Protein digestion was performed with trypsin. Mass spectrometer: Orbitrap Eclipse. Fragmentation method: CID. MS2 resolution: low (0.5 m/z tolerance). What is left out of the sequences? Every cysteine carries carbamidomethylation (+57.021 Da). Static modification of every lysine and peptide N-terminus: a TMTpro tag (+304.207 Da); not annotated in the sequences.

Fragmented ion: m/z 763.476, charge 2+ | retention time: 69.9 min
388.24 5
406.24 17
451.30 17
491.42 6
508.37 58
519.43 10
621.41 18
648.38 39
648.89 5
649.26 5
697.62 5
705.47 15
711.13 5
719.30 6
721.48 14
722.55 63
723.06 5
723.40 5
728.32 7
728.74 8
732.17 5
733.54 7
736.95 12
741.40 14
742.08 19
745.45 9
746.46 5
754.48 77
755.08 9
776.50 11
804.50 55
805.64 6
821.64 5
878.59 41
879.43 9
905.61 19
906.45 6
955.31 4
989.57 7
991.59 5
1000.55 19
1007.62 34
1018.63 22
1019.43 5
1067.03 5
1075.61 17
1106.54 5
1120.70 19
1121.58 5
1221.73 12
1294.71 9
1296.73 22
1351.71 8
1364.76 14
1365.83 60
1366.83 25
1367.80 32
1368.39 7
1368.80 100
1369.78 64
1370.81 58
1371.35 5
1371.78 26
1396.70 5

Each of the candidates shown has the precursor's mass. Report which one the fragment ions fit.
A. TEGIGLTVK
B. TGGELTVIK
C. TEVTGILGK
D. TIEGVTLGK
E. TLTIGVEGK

D fits best. The counts of b and y ions that match are 7 for A, 5 for B, 9 for C, 16 for D and 11 for E.

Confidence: 0.99
Marked peaks: {"406.24": "b_1", "451.30": "y_1", "508.37": "y_2", "519.43": "b_2", "621.41": "y_3", "648.38": "b_3", "705.47": "b_4", "722.55": "y_4", "754.48": "parent-H2O^2", "776.50": "a_5", "804.50": "b_5", "805.64": "b_5 isotope", "821.64": "y_5", "878.59": "y_6", "879.43": "y_6 isotope", "905.61": "b_6", "906.45": "b_6 isotope", "989.57": "y_7-H2O", "1000.55": "b_7-H2O", "1007.62": "y_7", "1018.63": "b_7", "1019.43": "b_7 isotope", "1075.61": "b_8", "1120.70": "y_8", "1121.58": "y_8 isotope"}